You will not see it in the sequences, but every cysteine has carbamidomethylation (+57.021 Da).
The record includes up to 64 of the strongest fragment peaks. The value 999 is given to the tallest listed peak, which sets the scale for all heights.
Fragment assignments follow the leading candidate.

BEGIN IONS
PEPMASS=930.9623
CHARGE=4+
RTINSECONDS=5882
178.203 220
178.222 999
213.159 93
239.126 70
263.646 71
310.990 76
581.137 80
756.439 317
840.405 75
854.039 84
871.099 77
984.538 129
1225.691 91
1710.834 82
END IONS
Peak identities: 756.439 = y5+, 984.538 = y7+ +DL, 1225.691 = y9+ +LQ, 213.159 = b2+ +VL
Peptide: VLDEDSDGISPEEHLLSGITDLCLQDLPLK(+114.04)ER
Certainty: 0.60
Runners-up: none
Neutral mass: 3719.820 Da

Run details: Sample origin: Homo sapiens. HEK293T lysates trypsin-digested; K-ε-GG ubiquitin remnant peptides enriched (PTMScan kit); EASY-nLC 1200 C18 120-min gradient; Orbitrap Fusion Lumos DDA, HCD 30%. Recorded for this sample: strain: HEK293T; material: cells; genotype: mysterin RING finger mutant (H4014N) overexpression; extract: K-ε-GG ubiquitin remnant peptide enrichment. The digestion used trypsin. How were the spectra acquired? On Orbitrap Fusion Lumos, using HCD.